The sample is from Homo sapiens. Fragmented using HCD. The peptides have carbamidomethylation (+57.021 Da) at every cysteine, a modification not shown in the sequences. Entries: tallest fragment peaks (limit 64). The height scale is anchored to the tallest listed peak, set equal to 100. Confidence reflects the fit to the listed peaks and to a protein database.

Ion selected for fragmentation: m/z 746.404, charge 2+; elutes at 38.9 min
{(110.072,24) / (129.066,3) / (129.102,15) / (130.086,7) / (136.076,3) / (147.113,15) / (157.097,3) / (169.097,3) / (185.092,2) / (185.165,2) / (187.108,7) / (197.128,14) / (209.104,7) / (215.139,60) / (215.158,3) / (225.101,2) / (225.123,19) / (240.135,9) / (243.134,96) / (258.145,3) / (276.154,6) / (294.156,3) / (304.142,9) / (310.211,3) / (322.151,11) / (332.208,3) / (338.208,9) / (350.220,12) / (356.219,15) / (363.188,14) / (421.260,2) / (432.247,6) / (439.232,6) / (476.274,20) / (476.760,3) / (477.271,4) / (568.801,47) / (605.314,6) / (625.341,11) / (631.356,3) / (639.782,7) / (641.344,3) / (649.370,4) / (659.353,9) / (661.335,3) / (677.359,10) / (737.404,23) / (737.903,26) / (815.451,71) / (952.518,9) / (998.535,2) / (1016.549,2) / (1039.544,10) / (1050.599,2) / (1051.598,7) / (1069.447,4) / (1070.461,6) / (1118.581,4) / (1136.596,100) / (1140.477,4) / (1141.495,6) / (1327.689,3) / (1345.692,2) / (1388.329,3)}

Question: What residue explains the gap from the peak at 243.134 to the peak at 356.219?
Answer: The two peaks differ by 113.085; this matches leucine or isoleucine (L/I), residue mass 113.084.

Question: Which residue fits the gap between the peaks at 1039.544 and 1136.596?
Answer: Between the peaks lies a gap of 97.052, matching proline (P), for which the residue mass is 97.053.

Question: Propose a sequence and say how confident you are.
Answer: {"ELLPSHPLELSEK": "99%"}

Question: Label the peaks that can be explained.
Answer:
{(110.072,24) Imm-H / (129.066,3) none / (129.102,15) y1-18 / (130.086,7) y1-17 / (136.076,3) none / (147.113,15) y1 / (157.097,3) int(PS-28) / (169.097,3) none / (185.092,2) int(PS) / (185.165,2) none / (187.108,7) none / (197.128,14) none / (209.104,7) none / (215.139,60) a2 / (215.158,3) none / (225.101,2) none / (225.123,19) b2-18 / (240.135,9) none / (243.134,96) b2 / (258.145,3) y2-18 / (276.154,6) y2 / (294.156,3) none / (304.142,9) int(PSH-18) / (310.211,3) none / (322.151,11) int(PSH) / (332.208,3) none / (338.208,9) b3-18 / (350.220,12) none / (356.219,15) b3 / (363.188,14) y3 / (421.260,2) none / (432.247,6) none / (439.232,6) none / (476.274,20) y4 / (476.760,3) y8^2+ / (477.271,4) none / (568.801,47) y10^2+ / (605.314,6) y5 / (625.341,11) y11^2+ / (631.356,3) none / (639.782,7) none / (641.344,3) none / (649.370,4) a6 / (659.353,9) b6-18 / (661.335,3) int(PSHPLE) / (677.359,10) b6 / (737.404,23) precursor-18^2+ / (737.903,26) precursor-17^2+ / (815.451,71) y7 / (952.518,9) y8 / (998.535,2) b9-18 / (1016.549,2) b9 / (1039.544,10) y9 / (1050.599,2) none / (1051.598,7) none / (1069.447,4) none / (1070.461,6) none / (1118.581,4) y10-18 / (1136.596,100) y10 / (1140.477,4) none / (1141.495,6) none / (1327.689,3) b12-18 / (1345.692,2) b12 / (1388.329,3) none}

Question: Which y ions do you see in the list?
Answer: y1, y2, y3, y4, y5, y7, y8, y9, y10 and y11.